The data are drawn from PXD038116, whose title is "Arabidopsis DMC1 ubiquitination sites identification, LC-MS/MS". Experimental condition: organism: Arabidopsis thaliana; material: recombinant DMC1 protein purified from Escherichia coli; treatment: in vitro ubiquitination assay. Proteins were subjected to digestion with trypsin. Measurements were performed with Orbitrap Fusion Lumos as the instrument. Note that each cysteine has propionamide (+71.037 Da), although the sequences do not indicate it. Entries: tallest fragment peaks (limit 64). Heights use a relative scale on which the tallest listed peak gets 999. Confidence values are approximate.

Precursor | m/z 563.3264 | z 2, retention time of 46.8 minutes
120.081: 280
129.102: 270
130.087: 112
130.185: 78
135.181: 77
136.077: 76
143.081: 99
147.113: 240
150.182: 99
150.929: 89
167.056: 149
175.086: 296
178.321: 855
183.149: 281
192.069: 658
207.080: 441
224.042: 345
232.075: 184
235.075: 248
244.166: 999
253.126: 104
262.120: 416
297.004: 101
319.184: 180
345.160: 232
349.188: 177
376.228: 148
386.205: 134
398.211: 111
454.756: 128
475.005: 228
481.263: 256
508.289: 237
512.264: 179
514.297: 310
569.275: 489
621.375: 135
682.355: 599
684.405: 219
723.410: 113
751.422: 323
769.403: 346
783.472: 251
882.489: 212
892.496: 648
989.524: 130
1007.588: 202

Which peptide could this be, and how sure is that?
FNLHGSLLPK, 0.99

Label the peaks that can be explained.
imm. F: 120.081
y1-H2O: 129.102
y1-NH3: 130.087
y1: 147.113
y2: 244.166
b2: 262.120
y7^2+: 376.228
b9-H2O^2+: 481.263
b4: 512.264
b7: 769.403
b8: 882.489

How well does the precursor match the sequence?
Error +3.6 ppm vs. calculated m/z 563.3244.

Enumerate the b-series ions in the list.
b2, b4, b7 and b8.

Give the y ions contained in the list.
y1, y2 and y7.

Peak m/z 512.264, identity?
Identity of m/z 512.264: b4 - the first 4 residues (FNLH), charge 1+.